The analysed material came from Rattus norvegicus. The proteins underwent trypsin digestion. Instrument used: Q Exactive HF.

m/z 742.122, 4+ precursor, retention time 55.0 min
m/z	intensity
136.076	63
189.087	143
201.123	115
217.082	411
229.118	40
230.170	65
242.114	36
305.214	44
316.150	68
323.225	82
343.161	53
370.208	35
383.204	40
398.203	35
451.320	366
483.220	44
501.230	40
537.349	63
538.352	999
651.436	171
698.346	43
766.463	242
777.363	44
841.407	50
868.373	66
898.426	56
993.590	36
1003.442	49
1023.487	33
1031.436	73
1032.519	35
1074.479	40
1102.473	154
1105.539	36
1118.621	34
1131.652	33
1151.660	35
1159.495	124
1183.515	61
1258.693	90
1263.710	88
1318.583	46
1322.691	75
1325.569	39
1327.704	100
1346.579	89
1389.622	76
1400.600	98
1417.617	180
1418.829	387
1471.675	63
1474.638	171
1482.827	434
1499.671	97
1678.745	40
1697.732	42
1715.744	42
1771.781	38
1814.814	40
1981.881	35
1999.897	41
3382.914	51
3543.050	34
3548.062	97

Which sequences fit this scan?
#1 SEVPERPNNC[Carbamidomethyl]YAGPSGVGTGGLDISK[TMTpro] | 99%

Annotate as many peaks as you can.
immonium Y 136.076 | a(2) 189.087 | internal IS 201.123 | b(2) 217.082 | internal EV 229.118 | internal GPS 242.114 | cleaved tag 305.214 | b(3) 316.150 | internal GGLD 343.161 | internal PER 383.204 | b(7)(2+) 398.203 | y(1) 451.320 | y(2) 538.352 | y(3) 651.436 | b(6) 698.346 | y(4) 766.463 | y(7) 993.590 | b(9) 1023.487 | y(9) 1151.660 | b(10) 1183.515 | a(11) 1318.583 | b(11) 1346.579 | a(12) 1389.622 | b(12)-17 1400.600 | b(12) 1417.617 | b(13) 1474.638 | b(16)-18 1697.732 | b(16) 1715.744 | b(17) 1814.814

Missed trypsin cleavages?
Count: 0.